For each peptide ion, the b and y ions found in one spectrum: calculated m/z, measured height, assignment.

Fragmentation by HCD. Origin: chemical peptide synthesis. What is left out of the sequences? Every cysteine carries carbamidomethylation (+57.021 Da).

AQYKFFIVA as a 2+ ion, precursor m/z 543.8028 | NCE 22
189.123	44	y_2
200.103	19	b_2
302.207	2	y_3
363.166	3	b_3
393.203	3	b_6++
444.255	1	y_7++
449.276	1	y_4
449.745	27	b_7++
491.261	3	b_4
499.279	25	b_8++
508.284	1	y_8++
596.344	1	y_5
638.330	2	b_5
724.439	3	y_6
785.398	19	b_6
887.503	21	y_7
898.482	100	b_7
997.551	5	b_8

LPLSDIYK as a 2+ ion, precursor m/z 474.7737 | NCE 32
147.113	16	y_1
211.144	16	b_2
310.176	10	y_2
418.232	100	y_7++
423.260	6	y_3
526.287	7	b_5
538.287	3	y_4
625.319	29	y_5
738.403	30	y_6
835.456	29	y_7

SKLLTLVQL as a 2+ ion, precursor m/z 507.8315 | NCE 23
132.102	35	y_1
216.134	15	b_2
260.160	65	y_2
328.721	4	b_6++
329.218	8	b_3
359.229	21	y_3
378.255	21	b_7++
442.302	55	b_4
472.313	9	y_4
543.350	18	b_5
573.361	23	y_5
656.434	59	b_6
686.445	3	y_6
755.503	100	b_7
799.529	5	y_7
883.561	53	b_8